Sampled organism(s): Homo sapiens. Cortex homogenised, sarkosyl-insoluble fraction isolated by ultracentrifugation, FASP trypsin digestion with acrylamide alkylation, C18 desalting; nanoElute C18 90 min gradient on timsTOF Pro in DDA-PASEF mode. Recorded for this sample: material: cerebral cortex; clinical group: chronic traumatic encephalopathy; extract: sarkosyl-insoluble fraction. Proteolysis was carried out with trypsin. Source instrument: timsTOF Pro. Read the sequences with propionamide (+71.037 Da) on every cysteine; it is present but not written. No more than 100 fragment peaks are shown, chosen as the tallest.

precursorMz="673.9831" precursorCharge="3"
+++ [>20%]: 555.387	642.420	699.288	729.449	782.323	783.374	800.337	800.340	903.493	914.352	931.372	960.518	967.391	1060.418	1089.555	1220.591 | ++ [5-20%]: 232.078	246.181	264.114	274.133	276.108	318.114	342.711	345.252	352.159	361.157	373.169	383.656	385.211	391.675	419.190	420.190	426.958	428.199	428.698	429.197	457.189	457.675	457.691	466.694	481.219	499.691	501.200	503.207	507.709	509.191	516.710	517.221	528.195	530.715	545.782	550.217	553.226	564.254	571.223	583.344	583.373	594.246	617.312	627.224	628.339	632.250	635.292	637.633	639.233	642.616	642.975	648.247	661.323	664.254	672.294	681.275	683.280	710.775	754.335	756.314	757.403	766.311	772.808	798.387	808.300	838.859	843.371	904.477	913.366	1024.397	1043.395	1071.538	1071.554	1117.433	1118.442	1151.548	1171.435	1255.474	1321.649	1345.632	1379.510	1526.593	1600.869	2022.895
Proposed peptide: AM[Oxidation]HQSQTMEGCSSPIVVK
Conf.: confident
Modified residues: oxidation on M2; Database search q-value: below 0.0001; Protein match: CUGBP Elav-like family member 2 (CELF2, O95319); Observed mass: 2018.927 Da; Order taken from the database: A1-S5, P14-I15, V17-K18
Fragment annotation: 729.449 y7 | 960.518 y9 | 800.337 b7 | 1089.555 y10 | 903.493 y8 | 642.420 y6 | 699.288 b6 | 782.323 b7-H2O | 555.387 y5 | 931.372 b8 | 1220.591 y11 | 914.352 b8-NH3 | 1060.418 b9 | 1071.554 y10-H2O | 530.715 b9^2 | 550.217 b10-H2O^2 | 913.366 b8-H2O | 1118.442 b10 13C | 553.226 b5-H2O | 681.275 b6-H2O | 1117.433 b10 | 457.189 b8-H2O^2 | 457.675 b8-NH3^2 | 318.114 int(MEG) | 345.252 y3 | 661.323 y12^2 | 1043.395 b9-NH3 | 571.223 b5 | 635.292 b6-CH4SO | 246.181 y2 | 1321.649 y12 | 772.808 b14-H2O^2